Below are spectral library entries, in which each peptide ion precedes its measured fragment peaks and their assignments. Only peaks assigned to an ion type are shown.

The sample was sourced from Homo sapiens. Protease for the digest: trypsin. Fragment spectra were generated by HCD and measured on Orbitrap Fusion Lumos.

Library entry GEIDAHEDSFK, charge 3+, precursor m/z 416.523
BEGIN PEAKS
120.08  3374 "F immonium"
129.10  6737 "y1-H2O"
130.09  2489 "y1-NH3"
147.11  4504 "y1"
159.08  10000 "a2"
187.07  4653 "b2"
201.12  1468 "int(ID-CO)"
209.10  967 "int(AH)"
229.12  1948 "int(ID)"
267.11  600 "int(HE)"
324.13  883 "int(DAH)"
381.21  2461 "y3"
381.67  5315 "y6 2+"
453.17  869 "int(DAHE)"
466.19  643 "y8-NH3 2+"
474.70  7896 "y8 2+"
496.24  1436 "y4"
531.25  4561 "y9 2+"
586.76  955 "y10-H2O 2+"
625.28  3816 "y5"
762.34  2483 "y6"
833.37  1838 "y7"
948.40  2795 "y8"
END PEAKS
How sure: 0.99